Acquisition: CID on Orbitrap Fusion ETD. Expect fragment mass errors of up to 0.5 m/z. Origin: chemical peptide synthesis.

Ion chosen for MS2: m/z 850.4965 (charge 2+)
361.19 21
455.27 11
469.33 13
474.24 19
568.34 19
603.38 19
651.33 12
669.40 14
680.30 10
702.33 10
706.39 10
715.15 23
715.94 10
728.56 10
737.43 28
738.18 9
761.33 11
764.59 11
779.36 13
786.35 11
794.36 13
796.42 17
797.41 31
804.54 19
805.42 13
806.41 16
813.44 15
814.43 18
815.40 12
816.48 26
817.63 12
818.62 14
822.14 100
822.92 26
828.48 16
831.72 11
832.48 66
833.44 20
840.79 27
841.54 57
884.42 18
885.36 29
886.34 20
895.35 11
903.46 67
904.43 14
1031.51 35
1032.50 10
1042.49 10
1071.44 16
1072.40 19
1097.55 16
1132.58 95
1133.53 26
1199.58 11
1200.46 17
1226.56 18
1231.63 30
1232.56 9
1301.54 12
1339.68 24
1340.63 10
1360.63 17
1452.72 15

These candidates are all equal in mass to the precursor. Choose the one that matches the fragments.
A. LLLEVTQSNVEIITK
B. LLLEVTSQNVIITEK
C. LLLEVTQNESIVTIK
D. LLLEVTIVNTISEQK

Answer: A
Matched b and y ions by option: 21 for A, 14 for B, 13 for C and 9 for D.

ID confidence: very strong
Peak labels:
1132.58 → y10
903.46 → y8
841.54 → precursor-H2O 2+
1031.51 → y9
797.41 → b7
1231.63 → y11
737.43 → y13 2+
816.48 → y7
1133.53 → y10 isotope
1339.68 → b12
361.19 → y3
603.38 → y5
474.24 → y4
568.34 → b5
884.42 → b8
1226.56 → b11
1360.63 → y12
1097.55 → b10
1452.72 → b13
669.40 → b6
904.43 → y8 isotope
779.36 → b7-H2O
469.33 → b4
817.63 → y7 isotope
651.33 → b6-H2O
1340.63 → b12 isotope
702.33 → y6
1032.50 → y9 isotope
1232.56 → y11 isotope